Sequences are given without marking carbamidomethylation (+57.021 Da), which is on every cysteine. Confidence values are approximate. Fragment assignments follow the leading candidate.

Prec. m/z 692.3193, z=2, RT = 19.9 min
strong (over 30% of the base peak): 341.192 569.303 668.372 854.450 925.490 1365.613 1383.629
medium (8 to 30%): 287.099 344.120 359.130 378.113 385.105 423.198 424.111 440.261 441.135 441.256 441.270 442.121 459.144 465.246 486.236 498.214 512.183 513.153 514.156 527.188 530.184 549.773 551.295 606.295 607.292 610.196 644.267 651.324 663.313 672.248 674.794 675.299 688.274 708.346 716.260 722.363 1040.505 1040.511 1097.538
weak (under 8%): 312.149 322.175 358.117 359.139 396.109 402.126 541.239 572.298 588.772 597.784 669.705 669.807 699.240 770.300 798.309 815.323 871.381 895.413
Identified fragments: {"y(3) +HGK": 341.19, "y(4) +V": 440.26, "y(5) +E": 569.30, "y(6) +V": 668.37, "y(7) +W": 854.45, "y(8) +A": 925.49, "y(9) +D": 1040.51, "y(10) +G": 1097.54, "y(11)++ +N": 606.30, "b(3) +GDN": 287.10, "b(4) +G": 344.12, "b(5) +D": 459.14, "b(6) +A": 530.18, "b(7) +W": 716.26, "b(8) +V": 815.32, "y(5)-H2O": 551.30, "y(11)-NH3++": 597.78, "b(5)-H2O": 441.14, "b(5)-NH3": 442.12, "b(6)-NH3": 513.15, "b(7)-NH3": 699.24, "b(8)-NH3": 798.31, "parent": 1383.63, "internal-DNGD": 402.13, "internal-EVHG": 423.20, "internal-VEVH": 465.25, "internal-AWVE": 486.24}
Best match: GDNGDAWVEVHGK
Estimated probability: 0.99
Mods: none
Elemental formula: C59H86N18O21
Theoretical neutral mass: 1382.6215 Da
Error: +1.8 ppm
Bonds covered: 9 of 12
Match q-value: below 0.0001
Source protein: Chaperone protein DnaK (dnaK, Q57AD7)
Location: 96-108
Order not shown by the fragments: G1-D2, H11-K13

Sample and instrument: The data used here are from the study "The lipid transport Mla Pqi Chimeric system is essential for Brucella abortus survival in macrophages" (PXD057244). Species of origin: Brucella abortus. Protein digestion was performed with trypsin. MS used: timsTOF Pro.